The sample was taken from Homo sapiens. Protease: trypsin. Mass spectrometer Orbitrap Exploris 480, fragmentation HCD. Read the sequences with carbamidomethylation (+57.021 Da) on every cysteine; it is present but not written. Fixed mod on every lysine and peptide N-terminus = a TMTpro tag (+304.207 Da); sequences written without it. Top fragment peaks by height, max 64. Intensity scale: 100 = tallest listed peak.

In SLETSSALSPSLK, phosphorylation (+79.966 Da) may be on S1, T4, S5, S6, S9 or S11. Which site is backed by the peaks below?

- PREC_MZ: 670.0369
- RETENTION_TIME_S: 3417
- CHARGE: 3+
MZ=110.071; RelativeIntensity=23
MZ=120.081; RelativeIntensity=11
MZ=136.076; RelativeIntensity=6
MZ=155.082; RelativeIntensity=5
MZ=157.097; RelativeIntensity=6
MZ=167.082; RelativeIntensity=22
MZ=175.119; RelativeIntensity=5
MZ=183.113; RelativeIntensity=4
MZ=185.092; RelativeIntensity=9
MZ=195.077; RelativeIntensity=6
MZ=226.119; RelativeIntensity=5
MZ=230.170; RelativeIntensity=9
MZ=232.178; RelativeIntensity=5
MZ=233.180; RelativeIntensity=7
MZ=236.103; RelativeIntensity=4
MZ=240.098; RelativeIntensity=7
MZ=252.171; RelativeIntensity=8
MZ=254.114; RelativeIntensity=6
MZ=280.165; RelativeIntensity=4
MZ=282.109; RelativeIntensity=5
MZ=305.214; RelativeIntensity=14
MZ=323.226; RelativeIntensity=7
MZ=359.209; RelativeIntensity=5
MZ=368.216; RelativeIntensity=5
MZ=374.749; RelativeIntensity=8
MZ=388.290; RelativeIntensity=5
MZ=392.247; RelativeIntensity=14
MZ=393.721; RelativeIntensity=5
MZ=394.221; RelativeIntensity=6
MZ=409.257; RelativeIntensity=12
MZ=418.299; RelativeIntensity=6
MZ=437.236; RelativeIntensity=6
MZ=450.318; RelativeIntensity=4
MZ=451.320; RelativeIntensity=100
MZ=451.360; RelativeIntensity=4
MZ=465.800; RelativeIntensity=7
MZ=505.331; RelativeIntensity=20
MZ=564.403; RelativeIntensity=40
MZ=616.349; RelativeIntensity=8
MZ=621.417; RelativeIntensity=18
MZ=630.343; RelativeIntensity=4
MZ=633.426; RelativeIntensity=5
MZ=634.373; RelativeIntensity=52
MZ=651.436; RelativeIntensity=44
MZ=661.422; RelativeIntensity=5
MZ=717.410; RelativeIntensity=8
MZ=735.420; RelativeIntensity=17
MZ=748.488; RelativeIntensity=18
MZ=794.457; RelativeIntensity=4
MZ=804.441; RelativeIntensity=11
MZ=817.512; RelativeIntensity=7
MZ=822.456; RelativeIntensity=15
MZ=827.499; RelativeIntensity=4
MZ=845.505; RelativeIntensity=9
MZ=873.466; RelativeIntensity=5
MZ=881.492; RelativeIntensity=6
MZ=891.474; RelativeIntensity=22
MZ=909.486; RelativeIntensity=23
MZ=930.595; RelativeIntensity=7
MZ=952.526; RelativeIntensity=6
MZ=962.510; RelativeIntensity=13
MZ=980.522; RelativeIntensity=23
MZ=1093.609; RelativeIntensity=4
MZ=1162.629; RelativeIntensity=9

What is seen for y4++ at 374.749, y3 at 651.436 and y4 at 748.488 fits S9 and does not fit S11. It is S9, and not S6, that fits b6 at 909.486, b7 at 980.522 and b8 at 1093.609. S9, not S5, is consistent with b5 at 822.456, b6 at 909.486 and b7 at 980.522. Localized to S9: SLETSSALS[+79.9663]PSLK.

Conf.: very strong
Identified fragments: {"y1 +K": 451.32, "y2 +L": 564.40, "y3 +S": 651.44, "y4 +P": 748.49, "y4++": 374.75, "b1 +S": 392.25, "b2 +L": 505.33, "b3 +E": 634.37, "b4 +T": 735.42, "b5 +S": 822.46, "b6 +S": 909.49, "b7 +A": 980.52, "b8 +L": 1093.61, "y3-H2O": 633.43, "y5-H3PO4": 817.51, "y5-H3PO4++": 409.26, "y6-H3PO4": 930.60, "y6-H3PO4++": 465.80, "b4-H2O": 717.41, "b5-H2O": 804.44, "b6-H2O": 891.47, "b7-H2O": 962.51, "b9-H3PO4": 1162.63, "a5": 794.46, "a6": 881.49, "a7": 952.53, "int. PS-CO": 157.10, "int. PS-H2O": 167.08, "int. PS": 185.09, "intact tag": 305.21}